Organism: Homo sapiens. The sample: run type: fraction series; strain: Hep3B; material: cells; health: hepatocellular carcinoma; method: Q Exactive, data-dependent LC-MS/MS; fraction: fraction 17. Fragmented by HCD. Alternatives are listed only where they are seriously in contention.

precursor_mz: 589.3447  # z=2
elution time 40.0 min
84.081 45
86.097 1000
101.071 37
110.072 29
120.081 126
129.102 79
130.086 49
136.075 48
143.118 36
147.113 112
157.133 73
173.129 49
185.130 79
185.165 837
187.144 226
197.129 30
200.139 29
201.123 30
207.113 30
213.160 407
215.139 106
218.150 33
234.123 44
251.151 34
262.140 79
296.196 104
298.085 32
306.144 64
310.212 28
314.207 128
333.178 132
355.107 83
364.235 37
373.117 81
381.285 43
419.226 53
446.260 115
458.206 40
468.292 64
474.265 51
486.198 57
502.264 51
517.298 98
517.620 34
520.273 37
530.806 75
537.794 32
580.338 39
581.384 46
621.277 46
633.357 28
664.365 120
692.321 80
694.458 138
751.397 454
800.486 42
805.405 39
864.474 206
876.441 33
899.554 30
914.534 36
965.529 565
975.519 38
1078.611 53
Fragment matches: y1 147.11; y2 262.14; y3 333.18; y4 446.26; y5 517.30; y6 664.37; y7 751.40; y8 864.47; y9 965.53; y10 1078.61; b2 213.16; b3 314.21; y1-H2O 129.10; y1-NH3 130.09; y9-H2O(2+) 474.27; y10-H2O(2+) 530.81; b3-H2O 296.20; a2 185.17; parent-H2O(2+) 580.34; int. AL-CO 157.13; int. LS-CO 173.13; int. AL 185.13; int. LT-CO 187.14; int. LT-H2O 197.13; int. LS 201.12; int. LT 215.14; int. SFA 306.14; int. LSFA 419.23; Imm-K-NH3 84.08; Imm-L/I 86.10; Imm-F 120.08
Candidate sequences:
#1 VLTLSFALADK (confident)
Modified residues: none
Molecular formula: C55H92N12O16
Mass error: -0.5 ppm
Species: Homo sapiens
Observed mass: 1176.675 Da